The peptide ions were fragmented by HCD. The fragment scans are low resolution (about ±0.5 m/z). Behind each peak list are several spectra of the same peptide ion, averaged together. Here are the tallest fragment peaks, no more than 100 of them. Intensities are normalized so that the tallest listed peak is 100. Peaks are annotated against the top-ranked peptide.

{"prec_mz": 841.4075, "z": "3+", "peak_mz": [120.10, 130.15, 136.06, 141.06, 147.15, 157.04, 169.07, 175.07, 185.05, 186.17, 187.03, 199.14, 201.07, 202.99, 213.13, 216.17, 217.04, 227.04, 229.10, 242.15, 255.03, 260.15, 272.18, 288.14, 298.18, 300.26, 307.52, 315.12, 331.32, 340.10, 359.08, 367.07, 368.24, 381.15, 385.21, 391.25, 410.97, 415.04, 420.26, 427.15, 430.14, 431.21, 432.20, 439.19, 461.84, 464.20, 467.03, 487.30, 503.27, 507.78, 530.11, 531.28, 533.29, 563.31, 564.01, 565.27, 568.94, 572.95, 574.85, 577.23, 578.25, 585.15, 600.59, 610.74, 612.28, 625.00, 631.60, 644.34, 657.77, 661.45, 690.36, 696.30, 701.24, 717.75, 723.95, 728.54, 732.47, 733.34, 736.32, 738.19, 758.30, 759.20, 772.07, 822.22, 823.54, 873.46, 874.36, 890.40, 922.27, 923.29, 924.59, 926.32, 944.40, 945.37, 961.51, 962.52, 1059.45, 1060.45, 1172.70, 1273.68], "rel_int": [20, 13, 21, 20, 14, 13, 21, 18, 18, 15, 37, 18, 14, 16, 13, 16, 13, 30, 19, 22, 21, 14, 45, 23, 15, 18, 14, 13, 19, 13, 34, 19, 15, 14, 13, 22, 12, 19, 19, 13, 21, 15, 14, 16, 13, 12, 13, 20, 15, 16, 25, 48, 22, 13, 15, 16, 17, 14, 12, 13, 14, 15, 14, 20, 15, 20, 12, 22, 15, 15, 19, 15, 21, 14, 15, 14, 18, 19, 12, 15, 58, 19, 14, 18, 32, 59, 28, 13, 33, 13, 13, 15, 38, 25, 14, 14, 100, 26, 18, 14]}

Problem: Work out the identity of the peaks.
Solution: y1-H2O 157.04; y1 175.07; y2-NH3 255.03; y2 272.18; y3 359.08; b3 415.04; y4 430.14; y5 531.28; y6 644.34; y7 701.24; b13^2 732.47; y8 758.30; y8+i 759.20; y9 873.46; y9+i 874.36; b8 922.27; b8+i 923.29; y10 944.40; y10+i 945.37; y11 1059.45; y11+i 1060.45

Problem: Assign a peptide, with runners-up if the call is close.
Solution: IWDM[Oxidation]DSTGLLTTIDADGGLTASPR
Certainty: 0.95
Runners-up: IW[Oxidation]DMDSTGLLTTIDADGGLTASPR 0.05
Same sequence; the site is what is uncertain.

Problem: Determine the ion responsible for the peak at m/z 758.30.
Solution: The m/z 758.30 peak is y8, meaning the last 8 residues (GGLTASPR), charge 1+.

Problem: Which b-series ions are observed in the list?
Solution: b3, b8 and b13.